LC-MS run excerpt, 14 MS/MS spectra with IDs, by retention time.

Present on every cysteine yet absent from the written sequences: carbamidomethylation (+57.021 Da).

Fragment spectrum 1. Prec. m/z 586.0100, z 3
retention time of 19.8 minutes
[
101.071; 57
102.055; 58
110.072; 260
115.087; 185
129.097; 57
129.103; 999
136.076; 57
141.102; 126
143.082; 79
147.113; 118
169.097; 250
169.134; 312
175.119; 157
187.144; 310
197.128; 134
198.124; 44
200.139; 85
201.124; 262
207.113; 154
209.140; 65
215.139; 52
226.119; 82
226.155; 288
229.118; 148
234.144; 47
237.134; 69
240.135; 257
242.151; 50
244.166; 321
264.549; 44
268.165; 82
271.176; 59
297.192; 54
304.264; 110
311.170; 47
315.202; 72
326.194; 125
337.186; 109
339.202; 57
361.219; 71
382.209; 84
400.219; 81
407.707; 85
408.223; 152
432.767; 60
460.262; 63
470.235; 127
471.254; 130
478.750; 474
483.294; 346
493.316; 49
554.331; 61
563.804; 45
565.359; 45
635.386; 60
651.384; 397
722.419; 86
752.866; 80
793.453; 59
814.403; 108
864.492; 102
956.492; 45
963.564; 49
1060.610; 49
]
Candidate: AAKEAPKPVAAAPAPAAPK
Assignment confidence: 99%
PTMs: none
Peak labels:
imm E	102.055
a2	115.087
y1-18	129.103
b2	143.082
y1	147.113
y2-18	226.155
internal AAP	240.135
y5^2+	242.151
y2	244.166
internal PVA	268.165
b3	271.176
y3-18	297.192
internal AAAP	311.170
y3	315.202
y7^2+	326.194
internal APAP	337.186
internal PVAA	339.202
b4-18	382.209
b4	400.219
internal PAPAA	408.223
b5	471.254
y5	483.294
internal PKPVA	493.316
y6	554.331
y7	651.384
y8	722.419
b8	793.453
y10	864.492
b10	963.564
y12	1060.610

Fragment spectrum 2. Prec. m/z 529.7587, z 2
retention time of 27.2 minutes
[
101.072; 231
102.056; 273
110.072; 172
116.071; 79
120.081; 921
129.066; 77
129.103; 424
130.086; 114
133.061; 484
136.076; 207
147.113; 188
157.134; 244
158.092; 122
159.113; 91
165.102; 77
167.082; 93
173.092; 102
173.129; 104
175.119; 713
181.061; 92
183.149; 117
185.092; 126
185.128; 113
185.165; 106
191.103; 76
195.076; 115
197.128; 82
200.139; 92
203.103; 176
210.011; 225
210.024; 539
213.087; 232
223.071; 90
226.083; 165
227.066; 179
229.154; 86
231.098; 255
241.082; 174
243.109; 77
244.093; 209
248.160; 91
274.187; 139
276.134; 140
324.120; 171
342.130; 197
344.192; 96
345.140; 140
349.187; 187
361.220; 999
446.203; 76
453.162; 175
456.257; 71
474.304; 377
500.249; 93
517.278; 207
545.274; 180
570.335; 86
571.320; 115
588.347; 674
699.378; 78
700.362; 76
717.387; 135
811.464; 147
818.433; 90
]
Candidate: [Gln->pyro-Glu]-QETENISVR
Assignment confidence: 99%
PTMs: cyclisation to pyroglutamate on the N-terminus
Peak labels:
imm Q	101.072
imm E	102.056
y1-17	158.092
y1	175.119
a2	213.087
b2-18	223.071
b2	241.082
y2	274.187
b3-18	324.120
b3	342.130
y3-17	344.192
internal TEN	345.140
y3	361.220
b4-18	453.162
y4	474.304
y5-18	570.335
y5-17	571.320
y5	588.347
y6-18	699.378
y6-17	700.362
y6	717.387
y7	818.433

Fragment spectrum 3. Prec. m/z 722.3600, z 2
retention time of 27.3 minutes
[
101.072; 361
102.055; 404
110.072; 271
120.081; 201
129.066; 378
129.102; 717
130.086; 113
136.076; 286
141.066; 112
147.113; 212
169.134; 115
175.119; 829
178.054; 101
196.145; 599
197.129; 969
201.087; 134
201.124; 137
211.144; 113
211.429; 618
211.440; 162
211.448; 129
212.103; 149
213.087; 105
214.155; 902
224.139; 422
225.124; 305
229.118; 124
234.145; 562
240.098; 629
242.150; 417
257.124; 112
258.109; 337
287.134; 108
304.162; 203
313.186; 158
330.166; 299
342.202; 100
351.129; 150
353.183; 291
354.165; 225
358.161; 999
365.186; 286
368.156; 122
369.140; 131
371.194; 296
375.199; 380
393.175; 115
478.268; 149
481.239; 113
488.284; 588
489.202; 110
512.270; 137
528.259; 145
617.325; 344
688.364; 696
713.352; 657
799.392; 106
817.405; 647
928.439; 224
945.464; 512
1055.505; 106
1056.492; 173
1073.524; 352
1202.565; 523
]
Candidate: QLEQQEAELAER
Assignment confidence: 99%
PTMs: none
Peak labels:
a1	101.072
imm E	102.055
y1	175.119
internal EA	201.087
a2	214.155
b2-18	224.139
b2-17	225.124
internal EQ-18	240.098
b2	242.150
internal QQ	257.124
internal EQ	258.109
y2-17	287.134
y2	304.162
b3-18	353.183
b3-17	354.165
b3	371.194
y3	375.199
b4-18	481.239
y4	488.284
y9-18^2+	528.259
y5	617.325
y6	688.364
precursor-18^2+	713.352
y7-18	799.392
y7	817.405
y8-17	928.439
y8	945.464
y9-18	1055.505
y9-17	1056.492
y9	1073.524
y10	1202.565

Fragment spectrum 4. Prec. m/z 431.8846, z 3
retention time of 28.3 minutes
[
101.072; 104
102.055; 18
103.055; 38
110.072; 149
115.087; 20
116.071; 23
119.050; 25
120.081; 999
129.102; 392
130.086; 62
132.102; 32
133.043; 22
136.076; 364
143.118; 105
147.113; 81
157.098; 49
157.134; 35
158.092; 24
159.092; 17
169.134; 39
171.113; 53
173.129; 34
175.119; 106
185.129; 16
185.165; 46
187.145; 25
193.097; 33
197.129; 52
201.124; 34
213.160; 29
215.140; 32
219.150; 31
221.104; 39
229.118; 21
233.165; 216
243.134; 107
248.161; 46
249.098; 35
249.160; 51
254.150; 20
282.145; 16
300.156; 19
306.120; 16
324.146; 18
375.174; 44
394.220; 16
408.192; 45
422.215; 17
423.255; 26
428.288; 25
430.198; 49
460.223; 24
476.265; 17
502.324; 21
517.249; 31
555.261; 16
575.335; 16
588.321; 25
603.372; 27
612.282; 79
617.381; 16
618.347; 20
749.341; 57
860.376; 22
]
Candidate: FIGVQHGFCTK
Assignment confidence: 99%
PTMs: only the fixed ones
Peak labels:
imm Q	101.072
imm H	110.072
y2-17^2+	116.071
imm F	120.081
y1-18	129.102
y1-17	130.086
imm C(cam)	133.043
internal IG-28	143.118
y1	147.113
internal GV	157.098
internal IG	171.113
a2	233.165
y2	248.161
y6^2+	375.174
y3	408.192
internal GVQH	422.215
y7-18^2+	430.198
y9^2+	517.249
y4	555.261
y5	612.282
y6	749.341
y7-17	860.376

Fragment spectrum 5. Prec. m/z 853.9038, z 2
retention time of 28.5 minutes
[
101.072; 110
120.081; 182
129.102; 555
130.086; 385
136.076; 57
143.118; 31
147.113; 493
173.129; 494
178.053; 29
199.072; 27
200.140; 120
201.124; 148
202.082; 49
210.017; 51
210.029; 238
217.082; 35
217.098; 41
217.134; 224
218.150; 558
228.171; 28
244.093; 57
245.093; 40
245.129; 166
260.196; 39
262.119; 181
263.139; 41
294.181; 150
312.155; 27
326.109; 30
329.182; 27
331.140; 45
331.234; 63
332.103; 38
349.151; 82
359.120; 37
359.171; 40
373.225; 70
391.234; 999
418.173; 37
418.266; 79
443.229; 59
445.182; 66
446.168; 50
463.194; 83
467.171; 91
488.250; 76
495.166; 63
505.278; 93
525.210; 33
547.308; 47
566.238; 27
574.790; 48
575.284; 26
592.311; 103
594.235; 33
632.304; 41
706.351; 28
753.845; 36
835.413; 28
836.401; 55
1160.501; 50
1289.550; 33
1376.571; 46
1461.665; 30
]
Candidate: SLQDDMARQDESIAK
Assignment confidence: 99%
PTMs: none
Peak labels:
imm Q	101.072
y1-18	129.102
y1-17	130.086
y1	147.113
a2	173.129
y2-18	200.140
b2	201.124
y2	218.150
b3-17	312.155
b3	329.182
y3	331.234
internal QDD	359.120
y4	418.266
y5	547.308
y10^2+	574.790
y11^2+	632.304
y13^2+	753.845
b10	1160.501
b11	1289.550
b12	1376.571

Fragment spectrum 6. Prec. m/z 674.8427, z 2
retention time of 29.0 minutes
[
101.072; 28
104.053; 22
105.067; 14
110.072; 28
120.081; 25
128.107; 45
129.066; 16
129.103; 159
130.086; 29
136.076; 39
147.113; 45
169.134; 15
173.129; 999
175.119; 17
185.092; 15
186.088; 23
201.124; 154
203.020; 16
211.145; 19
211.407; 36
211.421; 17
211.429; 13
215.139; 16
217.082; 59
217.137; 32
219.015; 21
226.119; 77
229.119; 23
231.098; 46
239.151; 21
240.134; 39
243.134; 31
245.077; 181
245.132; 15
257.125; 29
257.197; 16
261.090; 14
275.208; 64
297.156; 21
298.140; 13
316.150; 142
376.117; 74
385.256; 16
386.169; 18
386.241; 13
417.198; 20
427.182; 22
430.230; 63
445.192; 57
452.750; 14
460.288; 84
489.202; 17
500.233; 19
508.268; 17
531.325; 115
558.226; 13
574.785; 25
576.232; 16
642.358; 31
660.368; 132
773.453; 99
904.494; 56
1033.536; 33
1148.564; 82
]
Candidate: SIDEMIEAGQKK
Assignment confidence: 99%
PTMs: none
Peak labels:
imm Q	101.072
imm M	104.053
internal AG	129.066
y1-18	129.103
y1-17	130.086
y1	147.113
a2	173.129
internal GQ	186.088
b2	201.124
internal IE-28	215.139
internal DE-28	217.082
internal MI-28	217.137
internal ID	229.119
internal IE	243.134
internal DE	245.077
internal MI	245.132
internal AGQ	257.125
y2-18	257.197
internal EM	261.090
y2	275.208
b3-18	298.140
b3	316.150
internal DEM	376.117
y3-18	385.256
internal EAGQ	386.169
y3-17	386.241
a4	417.198
b4-18	427.182
b4	445.192
y8^2+	452.750
y4	460.288
internal IDEM	489.202
y9-18^2+	508.268
y5	531.325
b5-18	558.226
y10^2+	574.785
b5	576.232
y6-18	642.358
y6	660.368
y7	773.453
y8	904.494
y9	1033.536
y10	1148.564

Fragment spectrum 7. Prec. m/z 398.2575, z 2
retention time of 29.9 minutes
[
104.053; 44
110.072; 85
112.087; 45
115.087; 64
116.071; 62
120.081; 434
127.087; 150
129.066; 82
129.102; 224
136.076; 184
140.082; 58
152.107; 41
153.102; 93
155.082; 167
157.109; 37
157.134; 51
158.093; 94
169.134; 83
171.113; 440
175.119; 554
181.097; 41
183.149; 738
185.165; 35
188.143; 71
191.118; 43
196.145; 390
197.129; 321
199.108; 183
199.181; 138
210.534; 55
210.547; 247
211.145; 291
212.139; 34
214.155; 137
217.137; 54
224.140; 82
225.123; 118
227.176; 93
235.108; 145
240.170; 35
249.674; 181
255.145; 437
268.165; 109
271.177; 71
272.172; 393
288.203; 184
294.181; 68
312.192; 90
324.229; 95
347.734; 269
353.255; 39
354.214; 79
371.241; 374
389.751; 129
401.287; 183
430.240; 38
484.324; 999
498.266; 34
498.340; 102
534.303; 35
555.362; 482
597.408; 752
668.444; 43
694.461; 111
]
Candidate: TPLLVPR
Assignment confidence: 99%
PTMs: none
Peak labels:
imm R-17	112.087
y1-18	157.109
y1-17	158.093
internal VP-28	169.134
a2	171.113
y1	175.119
b2-18	181.097
internal PL-28	183.149
internal VP	197.129
b2	199.108
internal LL-28	199.181
internal PL	211.145
internal LL	227.176
y2-17	255.145
y2	272.172
b3-18	294.181
b3	312.192
internal PLL	324.229
y6^2+	347.734
y3-17	354.214
y3	371.241
y4	484.324
y5	597.408
y6	694.461

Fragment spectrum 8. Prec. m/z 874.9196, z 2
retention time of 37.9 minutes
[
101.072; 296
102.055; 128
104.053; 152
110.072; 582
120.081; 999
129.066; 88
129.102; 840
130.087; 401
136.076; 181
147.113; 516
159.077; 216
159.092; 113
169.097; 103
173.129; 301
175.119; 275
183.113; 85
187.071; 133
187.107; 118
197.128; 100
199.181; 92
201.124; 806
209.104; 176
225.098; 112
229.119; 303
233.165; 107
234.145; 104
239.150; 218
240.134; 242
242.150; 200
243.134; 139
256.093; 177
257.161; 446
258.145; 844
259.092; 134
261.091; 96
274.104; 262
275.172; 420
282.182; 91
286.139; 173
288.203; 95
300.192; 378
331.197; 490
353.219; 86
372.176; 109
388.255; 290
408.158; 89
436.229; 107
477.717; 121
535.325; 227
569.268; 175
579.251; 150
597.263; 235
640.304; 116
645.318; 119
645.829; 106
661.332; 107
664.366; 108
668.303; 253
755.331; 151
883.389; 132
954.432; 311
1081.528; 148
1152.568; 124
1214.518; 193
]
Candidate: DLGSSHASQAMEFLQK
Assignment confidence: 99%
PTMs: none
Peak labels:
imm Q	101.072
imm E	102.055
imm M	104.053
imm H	110.072
imm F	120.081
y1-18	129.102
y1-17	130.087
y1	147.113
internal AS	159.077
a2	201.124
internal HA	209.104
internal SH	225.098
b2	229.119
internal LQ	242.150
y2-18	257.161
a3	258.145
internal ME	261.091
y2	275.172
b3	286.139
y3	388.255
internal MEF	408.158
b10^2+	477.717
y4	535.325
a6	569.268
b6-18	579.251
b6	597.263
a7	640.304
y11^2+	645.318
y5	664.366
b7	668.303
b8	755.331
b9	883.389
b10	954.432
y9	1081.528
y10	1152.568
b12	1214.518

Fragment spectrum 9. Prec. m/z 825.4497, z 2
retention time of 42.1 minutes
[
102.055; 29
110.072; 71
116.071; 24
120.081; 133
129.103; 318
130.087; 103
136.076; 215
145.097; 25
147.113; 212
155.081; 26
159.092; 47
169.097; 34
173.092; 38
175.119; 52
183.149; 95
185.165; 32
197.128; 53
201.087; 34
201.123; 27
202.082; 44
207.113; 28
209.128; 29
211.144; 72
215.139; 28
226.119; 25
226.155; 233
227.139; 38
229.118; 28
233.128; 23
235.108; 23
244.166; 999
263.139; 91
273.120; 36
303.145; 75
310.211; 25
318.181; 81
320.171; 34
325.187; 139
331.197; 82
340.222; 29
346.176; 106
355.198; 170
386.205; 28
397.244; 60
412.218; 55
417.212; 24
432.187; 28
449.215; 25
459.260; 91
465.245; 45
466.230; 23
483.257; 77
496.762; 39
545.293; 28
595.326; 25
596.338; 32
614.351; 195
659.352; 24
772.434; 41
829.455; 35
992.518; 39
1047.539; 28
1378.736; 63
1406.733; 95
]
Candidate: YREPLIGYLTAEPK
Assignment confidence: 99%
PTMs: none
Peak labels:
imm E	102.055
y1-18	129.103
y1-17	130.087
imm Y	136.076
internal TA-28	145.097
y1	147.113
internal TA-18	155.081
internal TA	173.092
internal PL-28	183.149
internal LT-18	197.128
internal AE	201.087
internal PL	211.144
internal LT	215.139
y2-18	226.155
y2-17	227.139
y2	244.166
b2-17	303.145
b2	320.171
y3-18	355.198
b3-17	432.187
b3	449.215
b8^2+	496.762
y5	545.293
b5	659.352
b6	772.434
b7	829.455
b8	992.518
a12	1378.736
b12	1406.733

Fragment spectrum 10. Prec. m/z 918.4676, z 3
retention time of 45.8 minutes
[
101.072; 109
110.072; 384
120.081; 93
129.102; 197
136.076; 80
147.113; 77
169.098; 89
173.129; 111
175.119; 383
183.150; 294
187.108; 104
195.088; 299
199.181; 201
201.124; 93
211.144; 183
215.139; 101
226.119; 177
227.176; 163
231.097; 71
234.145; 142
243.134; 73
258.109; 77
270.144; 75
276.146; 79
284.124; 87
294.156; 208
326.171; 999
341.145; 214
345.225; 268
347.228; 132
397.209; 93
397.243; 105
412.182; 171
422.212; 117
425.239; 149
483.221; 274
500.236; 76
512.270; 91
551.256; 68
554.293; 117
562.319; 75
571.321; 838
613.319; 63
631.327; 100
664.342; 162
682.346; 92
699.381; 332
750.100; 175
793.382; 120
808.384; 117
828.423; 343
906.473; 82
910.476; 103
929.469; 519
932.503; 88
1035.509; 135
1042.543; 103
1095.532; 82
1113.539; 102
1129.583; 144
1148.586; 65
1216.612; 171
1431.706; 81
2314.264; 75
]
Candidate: LLSSETPQDAAPIDVSSLTEQPEGIR
Assignment confidence: 90%
PTMs: none
Peak labels:
imm Q	101.072
y1	175.119
a2	199.181
b2	227.176
internal DAA	258.109
internal PEG	284.124
internal PID	326.171
internal PQD	341.145
y3	345.225
internal APID	397.209
internal PQDA	412.182
internal PIDV	425.239
internal PQDAA	483.221
b5-18	512.270
y5-17	554.293
y5	571.321
b6-18	613.319
b6	631.327
y6-17	682.346
y6	699.381
y7	828.423
y8	929.469
y9	1042.543
b11-18	1095.532
b11	1113.539
y10	1129.583
y11	1216.612

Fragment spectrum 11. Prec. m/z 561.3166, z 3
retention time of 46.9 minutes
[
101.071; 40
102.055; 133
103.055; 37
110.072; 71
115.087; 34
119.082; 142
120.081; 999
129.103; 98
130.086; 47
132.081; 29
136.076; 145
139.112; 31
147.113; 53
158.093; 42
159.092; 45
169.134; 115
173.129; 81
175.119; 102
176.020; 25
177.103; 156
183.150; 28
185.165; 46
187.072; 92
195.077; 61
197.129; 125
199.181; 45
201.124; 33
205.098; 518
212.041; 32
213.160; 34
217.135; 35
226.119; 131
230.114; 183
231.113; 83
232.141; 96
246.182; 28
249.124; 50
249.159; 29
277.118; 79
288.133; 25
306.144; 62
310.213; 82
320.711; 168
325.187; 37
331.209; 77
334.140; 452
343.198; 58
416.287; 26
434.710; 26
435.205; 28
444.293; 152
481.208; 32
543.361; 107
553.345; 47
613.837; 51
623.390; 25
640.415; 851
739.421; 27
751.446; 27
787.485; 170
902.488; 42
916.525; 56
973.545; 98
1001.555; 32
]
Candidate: TQLLPQVYWHGLVK
Assignment confidence: 90%
PTMs: none
Peak labels:
imm Q	101.071
imm H	110.072
y1-18	129.103
y1-17	130.086
imm Y	136.076
y1	147.113
imm W	159.092
b2	230.114
y2	246.182
b3-18	325.187
b3	343.198
y4	416.287
y10^2+	613.837
y6	739.421
y7	902.488
y8	1001.555
Probable co-eluting peptide: FGEFPVLVGR [z=2] - y1 175.119, b2 205.098, y2 232.141, y3 331.209, b3 334.140, y4 444.293, b4 481.208, y5 543.361, y6 640.415, y7 787.485, y8 916.525, y9 973.545

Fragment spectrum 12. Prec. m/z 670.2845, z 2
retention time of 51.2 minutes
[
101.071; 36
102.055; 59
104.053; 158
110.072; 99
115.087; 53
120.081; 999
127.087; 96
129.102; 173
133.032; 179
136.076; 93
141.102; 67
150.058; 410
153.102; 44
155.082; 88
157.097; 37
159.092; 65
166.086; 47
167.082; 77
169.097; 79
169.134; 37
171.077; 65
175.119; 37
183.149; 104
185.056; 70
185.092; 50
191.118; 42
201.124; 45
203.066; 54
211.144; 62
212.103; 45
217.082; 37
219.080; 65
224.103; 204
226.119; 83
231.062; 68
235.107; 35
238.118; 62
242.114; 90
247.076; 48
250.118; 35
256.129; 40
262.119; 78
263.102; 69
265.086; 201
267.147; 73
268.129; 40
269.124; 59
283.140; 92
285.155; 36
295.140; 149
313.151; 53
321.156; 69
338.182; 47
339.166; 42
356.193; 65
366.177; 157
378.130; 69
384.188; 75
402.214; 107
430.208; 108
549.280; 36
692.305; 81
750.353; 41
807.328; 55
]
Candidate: GPSAAPAGGFFDDM
Assignment confidence: 90%
PTMs: none
Peak labels:
imm M	104.053
imm F	120.081
a2	127.087
internal AP-28	141.102
y1	150.058
b2	155.082
internal PS-28	157.097
internal PS-18	167.082
internal AP	169.097
internal PS	185.092
internal DD-28	203.066
b3-18	224.103
internal PAG	226.119
internal DD	231.062
internal FD-28	235.107
internal PSA-18	238.118
b3	242.114
y2-18	247.076
internal PSA	256.129
internal GGF	262.119
internal FD	263.102
y2	265.086
internal PAGG	283.140
a4	285.155
b4-18	295.140
b4	313.151
a5	356.193
b5-18	366.177
internal FDD	378.130
b5	384.188
internal PAGGF	430.208

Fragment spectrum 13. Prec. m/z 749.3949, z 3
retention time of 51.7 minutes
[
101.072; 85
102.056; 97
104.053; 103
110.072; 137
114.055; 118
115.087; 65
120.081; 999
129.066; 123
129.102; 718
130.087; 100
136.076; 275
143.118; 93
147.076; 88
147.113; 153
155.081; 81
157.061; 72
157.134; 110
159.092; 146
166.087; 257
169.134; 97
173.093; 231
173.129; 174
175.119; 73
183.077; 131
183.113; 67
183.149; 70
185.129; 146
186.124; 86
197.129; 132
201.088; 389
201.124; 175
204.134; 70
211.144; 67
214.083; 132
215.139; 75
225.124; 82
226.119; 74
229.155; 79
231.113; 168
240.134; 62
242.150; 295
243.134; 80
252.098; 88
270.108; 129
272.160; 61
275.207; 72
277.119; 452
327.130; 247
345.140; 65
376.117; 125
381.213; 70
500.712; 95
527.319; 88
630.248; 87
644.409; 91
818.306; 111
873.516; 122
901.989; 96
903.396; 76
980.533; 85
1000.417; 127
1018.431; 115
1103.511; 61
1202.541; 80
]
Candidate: [Acetyl]-ASSGVDMELKEAITQLQQKK
Assignment confidence: 90%
PTMs: acetylation on the N-terminus
Peak labels:
imm Q	101.072
imm E	102.056
imm M	104.053
b1	114.055
y1-18	129.102
y1-17	130.087
y1	147.113
a2	173.093
b2-18	183.077
b2	201.088
b3-18	270.108
y2	275.207
b4-18	327.130
b4	345.140
internal DME	376.117
y5	644.409
y7	873.516
y15^2+	901.989

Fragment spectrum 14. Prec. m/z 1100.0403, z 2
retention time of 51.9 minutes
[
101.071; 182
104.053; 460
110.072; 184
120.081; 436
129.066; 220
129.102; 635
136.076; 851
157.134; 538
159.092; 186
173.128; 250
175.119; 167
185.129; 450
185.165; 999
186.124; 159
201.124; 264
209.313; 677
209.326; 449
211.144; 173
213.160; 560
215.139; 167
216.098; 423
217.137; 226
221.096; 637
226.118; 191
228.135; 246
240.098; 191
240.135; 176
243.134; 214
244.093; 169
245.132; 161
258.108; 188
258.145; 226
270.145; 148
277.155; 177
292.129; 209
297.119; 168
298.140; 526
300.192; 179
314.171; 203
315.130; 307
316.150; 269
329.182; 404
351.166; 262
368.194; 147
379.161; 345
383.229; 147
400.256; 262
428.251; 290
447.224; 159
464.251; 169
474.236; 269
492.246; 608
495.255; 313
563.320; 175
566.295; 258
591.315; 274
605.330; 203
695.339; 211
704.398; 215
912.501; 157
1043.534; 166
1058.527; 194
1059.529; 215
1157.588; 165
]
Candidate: ALEQGVDTEVVSYIEAGYQK
Assignment confidence: 90%
PTMs: none
Peak labels:
imm Q	101.071
y1-18	129.102
imm Y	136.076
a2	157.134
b2	185.129
y2-17	258.145
b3	314.171
y4	495.255
y5	566.295
y6	695.339
y9	1058.527
y9 iso1	1059.529
y10	1157.588

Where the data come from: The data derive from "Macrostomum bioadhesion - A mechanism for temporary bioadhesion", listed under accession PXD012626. The sample was sourced from Macrostomum lignano. The study identifies the proteins behind temporary adhesion in the flatworm Macrostomum lignano. Adhesive footprints from intact and tail-amputated worms, deglycosylated tail tissue, and lectin PNA pull-downs with blocked-lectin controls were analysed by LC-MS/MS after digestion with different proteases. The sample: strain: DV1. Enzyme used for proteolysis: trypsin. How were the spectra acquired? On Q Exactive, using HCD.